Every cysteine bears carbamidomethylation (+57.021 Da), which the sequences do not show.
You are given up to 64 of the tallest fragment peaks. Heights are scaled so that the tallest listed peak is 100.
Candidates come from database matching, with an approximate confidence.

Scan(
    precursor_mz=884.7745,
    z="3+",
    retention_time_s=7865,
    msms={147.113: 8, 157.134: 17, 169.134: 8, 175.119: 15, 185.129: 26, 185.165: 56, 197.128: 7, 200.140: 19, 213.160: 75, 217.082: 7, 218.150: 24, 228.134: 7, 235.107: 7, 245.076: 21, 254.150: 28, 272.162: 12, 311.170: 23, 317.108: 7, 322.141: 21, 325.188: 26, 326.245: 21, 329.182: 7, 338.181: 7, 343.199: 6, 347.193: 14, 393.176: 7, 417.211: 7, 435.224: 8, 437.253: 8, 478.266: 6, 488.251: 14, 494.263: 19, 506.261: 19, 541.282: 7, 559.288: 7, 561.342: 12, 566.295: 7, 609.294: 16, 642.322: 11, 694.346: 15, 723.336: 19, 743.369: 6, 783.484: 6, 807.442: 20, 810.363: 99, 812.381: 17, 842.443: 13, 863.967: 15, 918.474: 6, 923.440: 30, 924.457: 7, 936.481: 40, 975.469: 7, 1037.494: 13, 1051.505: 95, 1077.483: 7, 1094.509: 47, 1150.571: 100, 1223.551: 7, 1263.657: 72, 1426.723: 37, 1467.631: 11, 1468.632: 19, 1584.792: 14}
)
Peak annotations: 147.113 y1; 218.150 y2; 347.193 y3; 494.263 y4; 609.294 y5; 723.336 y6; 810.363 y7; 923.440 y8; 1037.494 y9; 1094.509 y10; 1223.551 y11; 1467.631 y13; 213.160 b2; 326.245 b3; 783.484 b7; 200.140 y2-H2O; 329.182 y3-H2O; 1077.483 y10-NH3; 185.165 a2; 311.170 int. PVN; 317.108 int. SND; 559.288 int. PVNFT; 1468.632 y13 iso1
Likeliest peptide: VILPVNFTTTVDEEGNISNDFEAK - near certain, 99%
Explained intensity: 41% | Cleavages seen: 15 of 23 | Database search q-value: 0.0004 | Source protein: EF-hand domain-containing protein (Bd2723, Q6MJP7) | Location: 136-159 | Organism: Bdellovibrio bacteriovorus | Residues the ladder does not order: V1-I2, P4-F7, T8-V11, D12-E13
Likely interfering peptide: ALSAYLVDEIQEVYR, charge 2, m/z 884.96; its peaks: 175.119 y1; 185.129 b2; 272.162 b3; 338.181 y2; 343.199 b4; 437.253 y3; 506.261 b5; 566.295 y4; 807.442 y6; 936.481 y7; 1051.505 y8; 1150.571 y9; 1263.657 y10; 1426.723 y11; 1584.792 y13

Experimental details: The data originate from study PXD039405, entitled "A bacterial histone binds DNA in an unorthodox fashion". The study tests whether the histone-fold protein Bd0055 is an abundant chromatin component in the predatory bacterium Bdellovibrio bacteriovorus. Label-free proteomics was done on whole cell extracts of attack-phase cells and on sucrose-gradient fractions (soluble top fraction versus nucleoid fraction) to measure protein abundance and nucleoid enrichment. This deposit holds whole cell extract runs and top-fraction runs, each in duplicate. Conditions of this sample: organism: Bdellovibrio bacteriovorus; material: cells; extract: whole cell extract; method: Q Exactive, HCD, 120 min gradient. Peptides were generated by digestion with trypsin. Note that fragmentation was by HCD.